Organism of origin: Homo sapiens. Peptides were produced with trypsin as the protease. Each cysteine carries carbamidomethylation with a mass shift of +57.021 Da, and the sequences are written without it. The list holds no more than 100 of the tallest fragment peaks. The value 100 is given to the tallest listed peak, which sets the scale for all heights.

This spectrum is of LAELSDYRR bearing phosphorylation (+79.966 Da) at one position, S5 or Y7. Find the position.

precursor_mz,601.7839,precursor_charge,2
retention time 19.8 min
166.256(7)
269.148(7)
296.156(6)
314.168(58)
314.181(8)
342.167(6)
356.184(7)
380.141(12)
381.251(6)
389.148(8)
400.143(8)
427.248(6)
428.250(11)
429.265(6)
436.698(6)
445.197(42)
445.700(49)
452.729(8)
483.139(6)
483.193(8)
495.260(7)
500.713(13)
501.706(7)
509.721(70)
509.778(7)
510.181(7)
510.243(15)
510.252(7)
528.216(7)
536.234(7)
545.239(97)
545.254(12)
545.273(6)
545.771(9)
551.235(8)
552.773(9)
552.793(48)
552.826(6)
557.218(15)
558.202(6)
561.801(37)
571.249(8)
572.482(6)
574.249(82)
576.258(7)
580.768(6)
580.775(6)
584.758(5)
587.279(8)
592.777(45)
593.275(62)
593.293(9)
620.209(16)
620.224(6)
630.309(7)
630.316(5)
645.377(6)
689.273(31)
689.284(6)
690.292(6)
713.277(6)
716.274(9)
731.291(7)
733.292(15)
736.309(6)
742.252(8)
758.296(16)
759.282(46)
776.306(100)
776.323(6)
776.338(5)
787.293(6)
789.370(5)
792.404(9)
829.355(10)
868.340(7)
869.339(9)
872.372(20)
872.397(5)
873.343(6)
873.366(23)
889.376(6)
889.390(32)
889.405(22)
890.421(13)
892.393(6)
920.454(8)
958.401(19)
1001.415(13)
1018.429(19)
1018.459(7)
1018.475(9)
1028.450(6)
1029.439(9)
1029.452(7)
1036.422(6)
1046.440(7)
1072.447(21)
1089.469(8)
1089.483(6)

y3 at 574.249 and y4 at 689.273 can be matched with the modification on Y7, but not with it on S5. The site turns out to be Y7: LAELSDY[Phospho]RR.

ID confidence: confident, 99%
Peaks accounted for:
mz,ion
296.156,b3-18
314.168,b3
380.141,y5-17^2+
427.248,b4
445.197,y6^2+
500.713,y7-18^2+
509.721,y7^2+
536.234,y8-18^2+
545.239,y8^2+
552.793,parent-98^2+
557.218,y3-17
574.249,y3
592.777,parent-18^2+
593.275,parent-17^2+
689.273,y4
758.296,y5-18
759.282,y5-17
776.306,y5
872.372,y6-17
889.390,y6
1001.415,y7-17
1018.429,y7
1028.450,b8
1029.452,b8 isotope
1072.447,y8-17
1089.469,y8